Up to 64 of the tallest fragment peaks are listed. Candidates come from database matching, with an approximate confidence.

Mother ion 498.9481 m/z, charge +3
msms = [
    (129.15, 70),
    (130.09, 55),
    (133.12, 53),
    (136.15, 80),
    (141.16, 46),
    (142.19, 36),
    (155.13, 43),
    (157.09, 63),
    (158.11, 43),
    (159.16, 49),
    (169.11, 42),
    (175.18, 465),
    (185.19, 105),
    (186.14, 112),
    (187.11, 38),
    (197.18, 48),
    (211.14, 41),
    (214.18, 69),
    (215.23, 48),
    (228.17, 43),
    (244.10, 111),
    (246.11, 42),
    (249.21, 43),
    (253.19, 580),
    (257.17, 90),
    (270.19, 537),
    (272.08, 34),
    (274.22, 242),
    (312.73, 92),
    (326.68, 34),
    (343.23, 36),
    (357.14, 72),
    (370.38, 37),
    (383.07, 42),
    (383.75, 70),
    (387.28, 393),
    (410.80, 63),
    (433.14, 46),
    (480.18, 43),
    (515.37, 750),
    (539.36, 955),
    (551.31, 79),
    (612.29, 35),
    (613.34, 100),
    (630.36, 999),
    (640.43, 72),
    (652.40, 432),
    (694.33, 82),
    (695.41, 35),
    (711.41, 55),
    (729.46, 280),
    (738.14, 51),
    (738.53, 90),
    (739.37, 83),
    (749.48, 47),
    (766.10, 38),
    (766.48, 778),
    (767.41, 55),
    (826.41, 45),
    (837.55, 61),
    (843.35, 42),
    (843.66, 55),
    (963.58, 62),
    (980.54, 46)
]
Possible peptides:
1. IRPGDLNVDQLVR (99%)
PTMs: none
Calculated monoisotopic mass: 1493.8314 Da
Explained intensity: 73%
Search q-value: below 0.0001
Protein: MPN domain-containing protein (AB1Y20_014962, A0AB34JZB1)
Position in protein: 139-151
Protein's organism: Prymnesium parvum
Measured neutral mass: 1493.822 Da
Fragment assignments: 175.18 is y1 | 274.22 is y2 | 387.28 is y3 | 515.37 is y4 | 630.36 is y5 | 729.46 is y6 | 270.19 is b2 | 539.36 is b5 | 652.40 is b6 | 326.68 is b6^2 | 766.48 is b7 | 383.75 is b7^2 | 980.54 is b9 | 157.09 is y1-18 | 257.17 is y2-17 | 711.41 is y6-18 | 253.19 is b2-17 | 613.34 is y11^2 or y5-17 | 767.41 is b7 iso1

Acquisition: This one is from Prymnesium parvum. Sample details: strain: 12B1; material: lyophilized cell pellet; extract: tryptic peptides (urea/SDS lysate). Cleaved with trypsin. Fragmentation by HCD; spectra measured on Orbitrap Fusion. Fragments were measured at unit resolution, so match them within 0.5 m/z.